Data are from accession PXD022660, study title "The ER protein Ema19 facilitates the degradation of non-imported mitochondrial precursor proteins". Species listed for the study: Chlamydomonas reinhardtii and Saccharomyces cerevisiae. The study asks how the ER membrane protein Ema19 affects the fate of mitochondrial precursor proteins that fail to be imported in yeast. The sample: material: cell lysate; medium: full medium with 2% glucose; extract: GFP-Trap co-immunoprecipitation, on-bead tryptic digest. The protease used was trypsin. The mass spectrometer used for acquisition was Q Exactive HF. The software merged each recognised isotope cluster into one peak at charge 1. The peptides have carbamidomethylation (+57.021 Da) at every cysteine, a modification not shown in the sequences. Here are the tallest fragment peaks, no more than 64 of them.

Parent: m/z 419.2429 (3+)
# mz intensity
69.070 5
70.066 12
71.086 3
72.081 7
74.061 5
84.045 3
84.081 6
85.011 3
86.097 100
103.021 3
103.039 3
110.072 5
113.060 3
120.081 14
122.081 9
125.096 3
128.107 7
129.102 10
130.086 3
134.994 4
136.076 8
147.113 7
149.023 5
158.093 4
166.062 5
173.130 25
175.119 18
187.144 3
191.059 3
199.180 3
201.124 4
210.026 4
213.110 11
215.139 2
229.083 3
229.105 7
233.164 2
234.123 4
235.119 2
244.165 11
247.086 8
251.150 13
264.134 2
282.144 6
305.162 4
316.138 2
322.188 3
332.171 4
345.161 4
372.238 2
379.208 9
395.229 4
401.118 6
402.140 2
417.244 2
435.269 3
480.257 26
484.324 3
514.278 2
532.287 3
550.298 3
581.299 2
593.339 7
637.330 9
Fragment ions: {"y_1 +R": 175.119, "y_2 +F": 322.188, "y_3 +G": 379.208, "y_4 +T": 480.257, "y_5 +I": 593.339, "b_2 +IH": 251.150, "b_5 +PTT": 550.298, "y_1-NH3": 158.093, "y_2-NH3": 305.162, "b_5-H2O": 532.287, "int(TI-CO)": 187.144, "int(TI)": 215.139, "int(HP)": 235.119, "Imm-P": 70.066, "Imm-T": 74.061, "Imm-L/I": 86.097, "Imm-H": 110.072, "Imm-F": 120.081}
Putative IDs:
1) IHPTTIITGFR [very strong, 99%]
Mods: none
Molecular formula: C58H94N16O15
Precursor mass error: -1.3 ppm
Protein: T-complex protein 1 subunit alpha (TCP1, P12612)
Location: 120-130
Taxon: Saccharomyces cerevisiae
Neutral mass: 1254.707 Da
Order not fixed by the main ion series: I1-H2, P3-T5